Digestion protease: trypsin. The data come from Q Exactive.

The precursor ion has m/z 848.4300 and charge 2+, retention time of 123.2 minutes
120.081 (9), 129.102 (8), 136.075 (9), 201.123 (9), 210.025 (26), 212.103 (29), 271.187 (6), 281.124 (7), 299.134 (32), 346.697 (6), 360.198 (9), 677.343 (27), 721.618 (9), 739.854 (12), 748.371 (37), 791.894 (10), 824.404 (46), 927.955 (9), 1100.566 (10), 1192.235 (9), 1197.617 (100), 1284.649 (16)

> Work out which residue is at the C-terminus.
R, that is, arginine.

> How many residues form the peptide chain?
Length: 15 residues.

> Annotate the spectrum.
360.198	y3
677.343	y6
824.404	y7
1100.566	y9
1197.617	y10
1284.649	y11
748.371	y13^2+
791.894	y14^2+
201.123	b2
739.854	y13-NH3^2+
212.103	int PN
281.124	int SPN-H2O
299.134	int SPN
120.081	imm(F)
136.075	imm(Y)

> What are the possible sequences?
LSPNSPYLFSMVGQR
Probability: 0.99

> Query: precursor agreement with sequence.
The m/z calculates to 848.4298, so the error is +0.2 ppm.

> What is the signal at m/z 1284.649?
The peak at m/z 1284.649 comes from y11, that is, the last 11 residues (SPYLFSMVGQR), charge 1+.

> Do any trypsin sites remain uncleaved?
None were missed.